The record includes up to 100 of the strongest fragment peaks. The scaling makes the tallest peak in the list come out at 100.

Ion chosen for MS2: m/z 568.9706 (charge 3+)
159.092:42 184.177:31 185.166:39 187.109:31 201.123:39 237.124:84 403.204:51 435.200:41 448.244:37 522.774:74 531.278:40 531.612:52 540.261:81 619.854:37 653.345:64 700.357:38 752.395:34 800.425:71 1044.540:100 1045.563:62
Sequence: LPAEHIPFFLHNNR (high)
Mods: none | Monoisotopic mass: 1703.8896 Da | Explained intensity: 58% | Protein: EGF domain-specific O-linked N-acetylglucosamine transferase (Eogt, Q8BYW9) | Species: Mus musculus | Precursor neutral mass: 1703.890 Da
Matched peaks: 403.204 = y3; 435.200 = int. PAEH; 522.774 = y8²⁺; 531.278 = y13³⁺; 531.612 = y13³⁺ M+1; 540.261 = y4; 653.345 = y5; 700.357 = b12-NH3²⁺; 800.425 = y6; 1044.540 = y8

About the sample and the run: Organism: Mus musculus. The peptides result from digestion with trypsin. How were the spectra acquired? On Orbitrap Exploris 480, using HCD.